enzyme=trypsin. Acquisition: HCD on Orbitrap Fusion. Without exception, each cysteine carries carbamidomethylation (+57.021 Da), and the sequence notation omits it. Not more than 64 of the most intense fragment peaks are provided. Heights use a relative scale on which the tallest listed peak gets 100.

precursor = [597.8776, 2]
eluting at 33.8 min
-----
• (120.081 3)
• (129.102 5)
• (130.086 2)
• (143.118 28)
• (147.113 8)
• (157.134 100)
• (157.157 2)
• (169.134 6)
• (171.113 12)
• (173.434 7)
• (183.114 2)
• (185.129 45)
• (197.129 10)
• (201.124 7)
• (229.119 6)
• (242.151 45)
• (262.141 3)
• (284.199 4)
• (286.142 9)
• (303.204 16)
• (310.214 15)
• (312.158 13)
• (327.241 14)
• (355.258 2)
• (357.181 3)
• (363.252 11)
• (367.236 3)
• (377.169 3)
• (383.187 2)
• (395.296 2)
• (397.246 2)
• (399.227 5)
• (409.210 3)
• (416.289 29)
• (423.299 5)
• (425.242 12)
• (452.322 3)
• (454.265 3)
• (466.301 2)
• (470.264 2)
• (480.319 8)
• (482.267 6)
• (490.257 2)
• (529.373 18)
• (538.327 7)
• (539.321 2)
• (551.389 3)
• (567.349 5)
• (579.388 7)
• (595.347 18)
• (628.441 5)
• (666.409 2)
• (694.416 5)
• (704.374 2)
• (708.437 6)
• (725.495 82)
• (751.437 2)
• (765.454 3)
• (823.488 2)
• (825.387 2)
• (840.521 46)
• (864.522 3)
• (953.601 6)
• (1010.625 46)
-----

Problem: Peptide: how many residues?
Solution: Residue count: 12.

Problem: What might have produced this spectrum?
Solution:
#1 ALGIDPVILGVK	high

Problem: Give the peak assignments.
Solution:
y1-H2O 129.102
y1-NH3 130.086
int. LG-CO 143.118
y1 147.113
a2 157.134
int. PV-CO 169.134
int. LG 171.113
b2 185.129
int. PV 197.129
int. ID-CO 201.124
int. ID 229.119
b3 242.151
int. LGI 284.199
int. GID 286.142
y3 303.204
int. PVI 310.214
int. DPV 312.158
y7^2 363.252
int. LGID 399.227
y4 416.289
int. PVIL 423.299
int. IDPV 425.242
b5 470.264
int. PVILG 480.319
y5 529.373
int. PVILGV 579.388
y6 628.441
y7 725.495
y8-NH3 823.488
y8 840.521
y9 953.601
y10 1010.625

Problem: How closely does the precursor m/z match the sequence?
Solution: Against the calculated m/z of 597.8765, the error is +1.9 ppm.

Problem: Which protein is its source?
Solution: Small ribosomal subunit protein uS4 (rpsD, Q8RE43), residues 14 to 25.

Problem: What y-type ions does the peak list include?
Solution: y1, y3, y4, y5, y6, y7, y8, y9 and y10.

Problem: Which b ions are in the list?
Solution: b2, b3 and b5.